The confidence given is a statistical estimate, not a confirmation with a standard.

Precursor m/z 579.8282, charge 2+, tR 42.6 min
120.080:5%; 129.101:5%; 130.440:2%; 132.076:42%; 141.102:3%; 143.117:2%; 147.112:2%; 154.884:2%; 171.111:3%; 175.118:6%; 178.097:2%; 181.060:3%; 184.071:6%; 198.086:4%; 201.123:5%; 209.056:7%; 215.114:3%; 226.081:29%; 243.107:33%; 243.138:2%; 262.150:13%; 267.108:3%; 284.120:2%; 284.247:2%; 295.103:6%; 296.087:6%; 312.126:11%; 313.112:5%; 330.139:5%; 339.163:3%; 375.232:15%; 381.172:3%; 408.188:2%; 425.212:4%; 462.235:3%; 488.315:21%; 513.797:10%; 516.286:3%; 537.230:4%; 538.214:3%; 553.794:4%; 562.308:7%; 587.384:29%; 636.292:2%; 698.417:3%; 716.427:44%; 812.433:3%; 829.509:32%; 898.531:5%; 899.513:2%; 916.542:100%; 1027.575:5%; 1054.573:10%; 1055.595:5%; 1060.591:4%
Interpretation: NQSLEVLLSR
How sure: 99%
Chemical formula: C49H87N15O17
Intensity explained: 70%
Bond coverage: 8 of 9
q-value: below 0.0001
Source protein: WD_REPEATS_REGION domain-containing protein (sec-31, G5EFY6)
Peak identities: 175.118 -> y1, 262.150 -> y2, 375.232 -> y3, 488.315 -> y4, 587.384 -> y5, 716.427 -> y6, 829.509 -> y7, 916.542 -> y8, 243.107 -> b2, 330.139 -> b3, 698.417 -> y6-H2O, 898.531 -> y8-H2O, 899.513 -> y8-NH3, 1027.575 -> y9-NH3, 513.797 -> y9-H2O²⁺, 226.081 -> b2-NH3, 312.126 -> b3-H2O, 313.112 -> b3-NH3, 425.212 -> b4-H2O, 215.114 -> a2, 201.123 -> internal-SL

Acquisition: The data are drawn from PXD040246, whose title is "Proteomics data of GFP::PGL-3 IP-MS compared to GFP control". Material from Caenorhabditis elegans was analysed. Experimental condition: material: embryos; treatment: heat stress (26 °C); extract: GFP-Trap immunoprecipitation. Enzyme used for proteolysis: trypsin. Spectra from Orbitrap Exploris 480, fragmentation method HCD.